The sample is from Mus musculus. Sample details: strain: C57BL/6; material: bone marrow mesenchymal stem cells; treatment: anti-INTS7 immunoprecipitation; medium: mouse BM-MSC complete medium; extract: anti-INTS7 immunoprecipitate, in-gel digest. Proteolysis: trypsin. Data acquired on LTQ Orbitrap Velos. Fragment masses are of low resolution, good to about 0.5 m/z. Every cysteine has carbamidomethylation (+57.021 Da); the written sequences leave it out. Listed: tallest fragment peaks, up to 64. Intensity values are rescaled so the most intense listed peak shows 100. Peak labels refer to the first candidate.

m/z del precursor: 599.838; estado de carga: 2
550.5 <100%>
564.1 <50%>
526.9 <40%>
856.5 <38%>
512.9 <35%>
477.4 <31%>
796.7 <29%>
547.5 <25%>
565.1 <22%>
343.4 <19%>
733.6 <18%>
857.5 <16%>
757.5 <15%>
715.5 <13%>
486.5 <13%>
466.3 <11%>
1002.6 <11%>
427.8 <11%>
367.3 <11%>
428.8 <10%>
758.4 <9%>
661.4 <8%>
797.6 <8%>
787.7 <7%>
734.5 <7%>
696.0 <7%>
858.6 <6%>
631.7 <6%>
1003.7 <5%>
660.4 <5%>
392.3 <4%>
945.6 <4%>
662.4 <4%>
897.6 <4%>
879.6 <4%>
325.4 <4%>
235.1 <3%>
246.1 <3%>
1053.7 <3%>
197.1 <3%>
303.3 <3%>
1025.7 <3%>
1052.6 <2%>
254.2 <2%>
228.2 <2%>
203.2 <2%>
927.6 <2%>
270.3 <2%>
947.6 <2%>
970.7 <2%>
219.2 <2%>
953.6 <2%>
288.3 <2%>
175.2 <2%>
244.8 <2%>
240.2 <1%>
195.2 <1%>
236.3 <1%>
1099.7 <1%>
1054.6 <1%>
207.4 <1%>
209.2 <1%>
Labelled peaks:
| m/z | ion |
|---|---|
| 197.1 | b2 |
| 228.2 | y2-H2O |
| 254.2 | b3 |
| 325.4 | y3-H2O |
| 343.4 | y3 |
| 367.3 | y6++ |
| 466.3 | b5 |
| 477.4 | b9++ |
| 526.9 | b10++ |
| 550.5 | y10++ |
| 715.5 | y6-H2O |
| 733.6 | y6 |
| 734.5 | y6 isotope |
| 856.5 | b8 |
| 857.5 | b8 isotope |
| 927.6 | y8-H2O |
| 945.6 | y8 |
| 953.6 | b9 |
| 1002.6 | y9 |
| 1003.7 | y9 isotope |
| 1052.6 | b10 |
Sequence: VPGPDRPHPVK
Assignment confidence: 0.99
Modified residues: none | Elemental formula: C54H87N17O14 | Calculated monoisotopic mass: 1197.6618 Da | Cleavages seen: 7 of 10 | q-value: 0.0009 | Neutral mass: 1197.661 Da